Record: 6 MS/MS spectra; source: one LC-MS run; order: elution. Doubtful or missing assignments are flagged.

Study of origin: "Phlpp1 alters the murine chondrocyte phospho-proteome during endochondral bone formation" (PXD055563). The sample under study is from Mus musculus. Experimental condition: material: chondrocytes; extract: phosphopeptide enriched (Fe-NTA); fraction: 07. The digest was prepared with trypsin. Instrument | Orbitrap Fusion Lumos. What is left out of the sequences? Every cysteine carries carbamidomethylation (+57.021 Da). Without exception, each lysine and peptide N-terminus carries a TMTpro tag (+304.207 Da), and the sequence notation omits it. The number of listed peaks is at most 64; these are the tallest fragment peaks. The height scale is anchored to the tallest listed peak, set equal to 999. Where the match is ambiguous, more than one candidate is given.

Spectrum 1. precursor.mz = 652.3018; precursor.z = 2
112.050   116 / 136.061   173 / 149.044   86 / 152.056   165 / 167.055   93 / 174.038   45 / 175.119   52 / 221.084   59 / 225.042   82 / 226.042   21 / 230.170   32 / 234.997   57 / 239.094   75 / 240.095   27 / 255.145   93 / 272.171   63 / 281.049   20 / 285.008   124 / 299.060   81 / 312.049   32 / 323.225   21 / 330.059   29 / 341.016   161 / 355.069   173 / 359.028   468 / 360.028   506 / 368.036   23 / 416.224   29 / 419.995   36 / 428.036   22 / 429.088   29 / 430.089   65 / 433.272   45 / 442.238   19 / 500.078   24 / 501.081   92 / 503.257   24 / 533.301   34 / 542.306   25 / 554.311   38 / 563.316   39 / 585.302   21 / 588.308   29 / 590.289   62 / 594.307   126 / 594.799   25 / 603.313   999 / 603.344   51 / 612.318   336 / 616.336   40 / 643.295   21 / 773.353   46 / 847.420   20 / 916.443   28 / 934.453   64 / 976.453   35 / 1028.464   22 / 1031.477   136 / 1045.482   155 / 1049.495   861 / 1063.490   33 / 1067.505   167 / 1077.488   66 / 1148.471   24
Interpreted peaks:
603.31 → precursor-H3PO4²⁺
255.15 → y2-NH3
934.45 → b7-H3PO4
272.17 → y2
590.29 → y6
175.12 → y1
773.35 → y8-H3PO4
433.27 → b1
616.34 → b3-H3PO4
416.22 → y4
503.26 → y5
643.30 → precursor-H2O²⁺
847.42 → b6-H3PO4
Peptide matches:
1. QNS[Phospho]SSGSPR (0.98)
Chemical formula: C42[13C]7H84N15[15N]2O22P; Precursor error: +0.0 ppm; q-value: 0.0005; Protein match: Mediator of RNA polymerase II transcription subunit 1 (Med1, Q925J9); Residues: 669-677; Residues whose order the peaks leave open: N2-S3, G6-S7

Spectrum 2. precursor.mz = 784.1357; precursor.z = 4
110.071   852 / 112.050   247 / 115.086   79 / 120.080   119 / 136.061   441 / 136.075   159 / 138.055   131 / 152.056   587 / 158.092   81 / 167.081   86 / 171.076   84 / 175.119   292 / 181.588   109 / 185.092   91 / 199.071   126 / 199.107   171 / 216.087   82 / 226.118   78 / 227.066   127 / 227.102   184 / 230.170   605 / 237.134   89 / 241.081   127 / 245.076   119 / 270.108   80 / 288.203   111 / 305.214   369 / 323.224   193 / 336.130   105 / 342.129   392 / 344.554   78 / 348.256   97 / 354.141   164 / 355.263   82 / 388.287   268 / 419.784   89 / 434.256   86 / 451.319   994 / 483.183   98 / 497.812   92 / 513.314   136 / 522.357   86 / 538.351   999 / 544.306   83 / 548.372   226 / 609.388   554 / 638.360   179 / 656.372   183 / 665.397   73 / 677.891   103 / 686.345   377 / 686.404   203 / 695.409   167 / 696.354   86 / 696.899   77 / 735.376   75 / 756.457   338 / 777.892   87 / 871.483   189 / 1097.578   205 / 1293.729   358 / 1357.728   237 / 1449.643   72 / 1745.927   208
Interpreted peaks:
538.35 → y2
451.32 → y1
110.07 → immonium H
609.39 → y3
342.13 → DEP internal
305.21 → intact tag
756.46 → y4
1357.73 → b7-H3PO4
1097.58 → y7
871.48 → y5
354.14 → HTD internal
120.08 → immonium F
336.13 → HTD-H2O internal
483.18 → HTDE internal
497.81 → b4-H3PO4²⁺
419.78 → b2²⁺
777.89 → b8²⁺
Peptide matches:
1. KTSS[Phospho]M[Oxidation]SEVHTDEPEDFASK (0.55)
2. KTS[Phospho]SM[Oxidation]SEVHTDEPEDFASK (0.35)
Protein match: Sodium/calcium exchanger 3 (Slc8a3, S4R2P9); Residues: 379-397

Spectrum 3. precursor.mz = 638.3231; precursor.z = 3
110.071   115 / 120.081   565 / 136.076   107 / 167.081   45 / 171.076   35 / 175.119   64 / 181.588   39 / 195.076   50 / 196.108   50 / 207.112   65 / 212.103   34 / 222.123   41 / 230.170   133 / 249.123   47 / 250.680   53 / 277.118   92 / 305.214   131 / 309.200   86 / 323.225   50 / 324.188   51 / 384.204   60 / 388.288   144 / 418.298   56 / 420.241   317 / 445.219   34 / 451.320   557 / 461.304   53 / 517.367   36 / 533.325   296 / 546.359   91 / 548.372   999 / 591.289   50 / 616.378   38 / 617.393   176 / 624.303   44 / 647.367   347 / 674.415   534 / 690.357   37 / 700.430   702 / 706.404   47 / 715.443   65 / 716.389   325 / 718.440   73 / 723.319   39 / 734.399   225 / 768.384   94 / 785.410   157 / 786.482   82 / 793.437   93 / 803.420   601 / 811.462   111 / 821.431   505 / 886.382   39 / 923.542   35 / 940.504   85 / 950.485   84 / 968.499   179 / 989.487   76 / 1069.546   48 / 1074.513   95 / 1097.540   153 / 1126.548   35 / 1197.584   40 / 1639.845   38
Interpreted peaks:
548.37 → y2
803.42 → b5-H2O
120.08 → immonium F
451.32 → y1
821.43 → b5
647.37 → b3
716.39 → b4-H2O
420.24 → b1
533.33 → b2
734.40 → b4
968.50 → b6
617.39 → y3-H3PO4
1097.54 → b7
305.21 → intact tag
1074.51 → y6-H2O
793.44 → a5
277.12 → FE internal
309.20 → y3-H3PO4²⁺
940.50 → a6
950.49 → b6-H2O
718.44 → y4-H3PO4
1069.55 → a7
706.40 → a4
249.12 → FE-CO internal
Peptide matches:
1. DLNSSFETS[Phospho]PK (0.99)
Chemical formula: C68[13C]14H132N15[15N]4O30P; Precursor error: -0.1 ppm; Protein match: Serine/threonine-protein kinase VRK3 (Vrk3, Q8K3G5); Residues: 51-61; Residues whose order the peaks leave open: T8-S9

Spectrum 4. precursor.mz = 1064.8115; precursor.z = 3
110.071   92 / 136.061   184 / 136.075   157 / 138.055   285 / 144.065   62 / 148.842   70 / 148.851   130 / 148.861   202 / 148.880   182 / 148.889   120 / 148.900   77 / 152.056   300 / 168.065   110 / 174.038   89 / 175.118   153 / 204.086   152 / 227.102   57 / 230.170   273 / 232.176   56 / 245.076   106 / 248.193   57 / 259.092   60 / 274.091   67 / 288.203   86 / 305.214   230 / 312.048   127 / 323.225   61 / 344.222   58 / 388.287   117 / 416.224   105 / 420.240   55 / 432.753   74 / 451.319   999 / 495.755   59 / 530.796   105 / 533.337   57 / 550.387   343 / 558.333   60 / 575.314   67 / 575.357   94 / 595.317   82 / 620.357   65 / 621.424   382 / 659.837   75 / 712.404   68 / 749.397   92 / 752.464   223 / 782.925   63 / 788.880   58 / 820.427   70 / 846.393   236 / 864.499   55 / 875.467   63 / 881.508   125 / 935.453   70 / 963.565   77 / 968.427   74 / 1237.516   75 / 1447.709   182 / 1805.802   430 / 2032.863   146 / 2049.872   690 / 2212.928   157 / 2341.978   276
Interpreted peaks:
451.32 → y1
621.42 → y3
550.39 → y2
846.39 → b12-H3PO4²⁺
305.21 → intact tag
752.46 → y4
1447.71 → b10-H3PO4
136.08 → immonium Y
881.51 → y5
530.80 → b7-H3PO4²⁺
575.36 → b2
595.32 → b8-H3PO4²⁺
659.84 → b9-H3PO4²⁺
1237.52 → b18-H3PO4²⁺
968.43 → b14-H3PO4²⁺
712.40 → b4-NH3
875.47 → b5-NH3
558.33 → b2-NH3
788.88 → b11-H3PO4²⁺
Peptide matches:
1. NRPGYVS[Phospho]EEEEDDEDYEMAVK (0.99)
Chemical formula: C120[13C]14H205N28[15N]4O53PS; Precursor error: -0.4 ppm; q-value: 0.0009; Protein match: E3 SUMO-protein ligase RanBP2 (Ranbp2, Q9ERU9); Residues: 2499-2519; Residues whose order the peaks leave open: N1-R2, P3-Y16

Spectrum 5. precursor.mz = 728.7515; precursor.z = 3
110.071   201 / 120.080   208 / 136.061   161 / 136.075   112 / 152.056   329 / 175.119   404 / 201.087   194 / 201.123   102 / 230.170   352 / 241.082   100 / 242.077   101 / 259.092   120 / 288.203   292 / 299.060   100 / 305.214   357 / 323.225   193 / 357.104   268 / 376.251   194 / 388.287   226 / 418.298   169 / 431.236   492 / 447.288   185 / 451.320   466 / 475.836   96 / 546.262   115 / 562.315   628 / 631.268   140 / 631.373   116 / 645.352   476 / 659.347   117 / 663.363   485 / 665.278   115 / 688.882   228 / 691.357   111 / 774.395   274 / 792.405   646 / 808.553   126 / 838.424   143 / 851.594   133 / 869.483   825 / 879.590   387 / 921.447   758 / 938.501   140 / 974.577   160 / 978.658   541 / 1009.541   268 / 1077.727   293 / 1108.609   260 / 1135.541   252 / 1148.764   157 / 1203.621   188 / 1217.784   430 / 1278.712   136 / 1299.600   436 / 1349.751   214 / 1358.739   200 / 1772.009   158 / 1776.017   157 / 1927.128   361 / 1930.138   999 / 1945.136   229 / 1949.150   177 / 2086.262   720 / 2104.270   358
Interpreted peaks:
869.48 → y7
978.66 → b4
431.24 → y3
1217.78 → b7-H3PO4
175.12 → y1
879.59 → b3
305.21 → intact tag
1077.73 → b5
1009.54 → y9-H3PO4
1108.61 → y10-H3PO4
1349.75 → y13-H3PO4
1148.76 → b6
938.50 → y8-H3PO4
1278.71 → y12-H3PO4
851.59 → a3
808.55 → b2
659.35 → y5
546.26 → y4
Peptide matches:
1. KAAVVAS[Phospho]PLLDQQR (0.99)
Chemical formula: C81[13C]14H165N22[15N]4O29P; Precursor error: +0.1 ppm; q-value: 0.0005; Protein match: Zinc finger CCCH domain-containing protein 13 (Zc3h13, E9Q784); Residues: 236-249; Residues whose order the peaks leave open: K1-A2, P8-L9

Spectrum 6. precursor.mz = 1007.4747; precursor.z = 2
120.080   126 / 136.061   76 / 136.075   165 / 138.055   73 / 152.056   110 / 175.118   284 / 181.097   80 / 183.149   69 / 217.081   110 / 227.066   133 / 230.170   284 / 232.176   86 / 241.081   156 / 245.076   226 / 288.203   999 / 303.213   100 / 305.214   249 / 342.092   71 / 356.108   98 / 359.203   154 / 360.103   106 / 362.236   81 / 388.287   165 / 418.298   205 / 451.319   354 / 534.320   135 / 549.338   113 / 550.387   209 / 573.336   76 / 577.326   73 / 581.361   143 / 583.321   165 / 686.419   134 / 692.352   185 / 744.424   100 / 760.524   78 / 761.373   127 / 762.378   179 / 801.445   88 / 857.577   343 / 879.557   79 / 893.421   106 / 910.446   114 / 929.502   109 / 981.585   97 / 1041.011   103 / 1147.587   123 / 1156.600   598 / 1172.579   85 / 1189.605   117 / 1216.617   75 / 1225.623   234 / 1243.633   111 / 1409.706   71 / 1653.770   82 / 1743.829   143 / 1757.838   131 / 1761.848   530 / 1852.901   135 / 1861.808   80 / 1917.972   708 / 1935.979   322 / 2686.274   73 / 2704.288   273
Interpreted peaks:
288.20 → y2
175.12 → y1
305.21 → intact tag
692.35 → b4
686.42 → y6
761.37 → b5-H3PO4
929.50 → y8
362.24 → b1
573.34 → y5
577.33 → b3
Peptide matches:
1. GSQDS[Phospho]PENELGLDLR (0.99)
Chemical formula: C74[13C]7H134N21[15N]2O34P; Precursor error: -1.4 ppm; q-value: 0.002; Protein match: Villin-like protein (Vill, Q91YD6); Residues: 762-776; Residues whose order the peaks leave open: S2-Q3, S5-E7, N8-E9, G11-D13